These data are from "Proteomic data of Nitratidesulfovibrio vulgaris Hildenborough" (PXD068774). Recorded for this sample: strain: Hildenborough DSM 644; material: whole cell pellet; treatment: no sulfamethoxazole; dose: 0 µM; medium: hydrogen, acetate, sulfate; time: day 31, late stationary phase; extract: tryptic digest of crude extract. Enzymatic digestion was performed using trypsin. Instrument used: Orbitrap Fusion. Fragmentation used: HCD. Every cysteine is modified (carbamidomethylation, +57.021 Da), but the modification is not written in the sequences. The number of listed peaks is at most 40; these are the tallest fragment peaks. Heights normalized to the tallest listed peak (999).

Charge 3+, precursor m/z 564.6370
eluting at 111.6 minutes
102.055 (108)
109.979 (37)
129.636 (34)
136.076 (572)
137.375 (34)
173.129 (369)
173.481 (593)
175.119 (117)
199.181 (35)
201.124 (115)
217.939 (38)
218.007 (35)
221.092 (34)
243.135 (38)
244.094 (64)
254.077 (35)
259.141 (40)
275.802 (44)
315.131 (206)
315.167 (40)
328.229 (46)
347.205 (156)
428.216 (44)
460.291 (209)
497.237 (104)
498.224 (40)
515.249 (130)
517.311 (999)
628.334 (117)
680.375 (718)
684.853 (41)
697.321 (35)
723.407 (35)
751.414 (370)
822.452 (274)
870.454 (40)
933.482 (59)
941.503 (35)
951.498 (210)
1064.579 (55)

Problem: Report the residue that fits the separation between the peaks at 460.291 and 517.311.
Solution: The match is glycine (G): gap 57.020, residue mass 57.021.

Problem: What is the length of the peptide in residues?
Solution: Its length is 16 residues.

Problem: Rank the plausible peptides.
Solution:
- SLNEAILEAAYGIATR (confidence 0.99)

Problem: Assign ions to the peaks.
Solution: {"102.055": "imm. E", "136.076": "imm. Y", "173.129": "a2", "175.119": "y1", "201.124": "b2", "221.092": "internal YG", "243.135": "internal LE", "244.094": "internal NE", "259.141": "y2-NH3", "315.131": "internal NEA", "315.167": "b3", "347.205": "y3", "428.216": "internal LNEA", "460.291": "y4", "497.237": "b5-H2O", "498.224": "b5-NH3", "515.249": "b5", "517.311": "y5", "628.334": "b6", "680.375": "y6", "723.407": "b7-H2O", "751.414": "y7", "822.452": "y8", "870.454": "b8", "933.482": "y9-H2O", "941.503": "b9", "951.498": "y9", "1064.579": "y10"}

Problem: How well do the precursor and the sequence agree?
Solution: The expected m/z is 564.6369, making the error +0.1 ppm.

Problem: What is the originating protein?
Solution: Universal stress protein family (DVUA0005, Q72WT4), residues 165 to 180.

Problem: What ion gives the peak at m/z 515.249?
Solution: At m/z 515.249 the ion is b5, which denotes the first 5 residues (SLNEA), charge 1+.

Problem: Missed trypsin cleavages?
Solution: No, none.